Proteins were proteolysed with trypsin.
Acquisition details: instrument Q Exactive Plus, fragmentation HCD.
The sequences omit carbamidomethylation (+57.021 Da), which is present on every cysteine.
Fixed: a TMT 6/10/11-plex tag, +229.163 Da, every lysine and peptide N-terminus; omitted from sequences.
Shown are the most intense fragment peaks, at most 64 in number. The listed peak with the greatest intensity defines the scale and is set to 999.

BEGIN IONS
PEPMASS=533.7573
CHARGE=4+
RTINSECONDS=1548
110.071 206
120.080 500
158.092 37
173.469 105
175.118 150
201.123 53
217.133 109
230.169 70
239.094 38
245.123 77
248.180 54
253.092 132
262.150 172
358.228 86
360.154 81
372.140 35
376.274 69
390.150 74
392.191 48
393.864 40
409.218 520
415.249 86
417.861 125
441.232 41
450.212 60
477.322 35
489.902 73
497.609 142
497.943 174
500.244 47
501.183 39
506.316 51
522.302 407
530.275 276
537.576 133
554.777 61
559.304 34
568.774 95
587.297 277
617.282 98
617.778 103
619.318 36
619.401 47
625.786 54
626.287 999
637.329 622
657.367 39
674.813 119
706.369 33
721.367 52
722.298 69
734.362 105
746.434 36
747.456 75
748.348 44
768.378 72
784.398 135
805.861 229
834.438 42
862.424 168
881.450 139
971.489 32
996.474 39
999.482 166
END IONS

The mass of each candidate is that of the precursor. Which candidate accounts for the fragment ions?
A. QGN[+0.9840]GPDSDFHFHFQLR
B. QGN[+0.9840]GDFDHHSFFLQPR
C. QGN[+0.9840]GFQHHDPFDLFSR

C, i.e. QGN[+0.9840]GFQHHDPFDLFSR. Matching the b and y ions to the spectrum gives 5 for A, 5 for B and 25 for C.

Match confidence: very high, 99%
Fragment annotation: b9++ (626.29), y5+ (637.33), y3+ (409.22), immonium F (120.08), y4+ (522.30), b4+ (587.30), b3+ (530.28), b12++ (805.86), immonium H (110.07), y2+ (262.15), b6+ (862.42), b7+ (999.48), y1+ (175.12), y7+ (881.45), y6+ (784.40), b12+++ (537.58), int HD (253.09), b9+++ (417.86), b10++ (674.81), b5+ (734.36), b9-NH3++ (617.78), b9-H2O++ (617.28), b8++ (568.77), b2+ (415.25), b1+ (358.23), int DPF (360.15), y2-NH3+ (245.12), int HHD (390.15), tag ion (230.17), b10+++ (450.21), y3-NH3+ (392.19), b7++ (500.24), b11++ (748.35), y7++ (441.23), y8+ (996.47), y1-NH3+ (158.09), y5-H2O+ (619.32), a4+ (559.30), a5+ (706.37), a7+ (971.49)